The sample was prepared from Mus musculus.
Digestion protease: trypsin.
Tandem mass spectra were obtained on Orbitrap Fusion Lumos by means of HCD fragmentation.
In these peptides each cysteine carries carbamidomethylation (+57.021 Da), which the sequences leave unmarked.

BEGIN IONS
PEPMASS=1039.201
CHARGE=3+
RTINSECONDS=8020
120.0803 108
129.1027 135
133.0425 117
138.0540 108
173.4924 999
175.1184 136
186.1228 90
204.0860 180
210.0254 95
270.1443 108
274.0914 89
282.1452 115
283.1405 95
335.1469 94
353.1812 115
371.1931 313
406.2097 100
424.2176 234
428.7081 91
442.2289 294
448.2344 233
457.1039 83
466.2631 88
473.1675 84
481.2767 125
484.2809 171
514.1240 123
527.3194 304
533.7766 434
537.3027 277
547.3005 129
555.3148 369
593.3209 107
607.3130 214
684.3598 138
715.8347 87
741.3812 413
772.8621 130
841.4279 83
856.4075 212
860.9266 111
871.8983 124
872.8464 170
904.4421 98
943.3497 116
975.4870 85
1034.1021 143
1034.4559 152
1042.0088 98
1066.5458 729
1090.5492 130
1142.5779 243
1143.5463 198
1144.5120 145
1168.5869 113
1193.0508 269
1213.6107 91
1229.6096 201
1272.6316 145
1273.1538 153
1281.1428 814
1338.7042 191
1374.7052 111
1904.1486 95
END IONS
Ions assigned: 175.1184 -> y1 +R, 1142.5779 -> y10, 1229.6096 -> y11 +S, 860.9266 -> y16 2+, 904.4421 -> y17 2+ +S, 975.4870 -> y19 2+ +AA, 1090.5492 -> y21 2+ +VM, 1168.5869 -> y23 2+ +GV, 1281.1428 -> y25 2+ +PQ, 270.1443 -> b3 +APT, 371.1931 -> b4 +T, 442.2289 -> b5 +A, 555.3148 -> b6 +L, 1272.6316 -> y25-NH3 2+, 353.1812 -> b4-H2O, 424.2176 -> b5-H2O, 537.3027 -> b6-H2O, 527.3194 -> a6, 283.1405 -> int(PQG), 481.2767 -> int(PQGVV)
Peptide matches:
#1 APTTALPQGVVMAASPGSLHSPQQLAEEATR [0.90]
PTMs: none; Formula: C133H219N39O45S; Theoretical neutral mass: 3114.5768 Da; Protein: cAMP-responsive element modulator (Crem, P27699); Location: 270-300; Protein's organism: Mus musculus; Neutral mass: 3114.581 Da; Stretches of unproven order: A1-T3, P7-Q8, G9-V10, V11-M12, P16-H20, P22-T30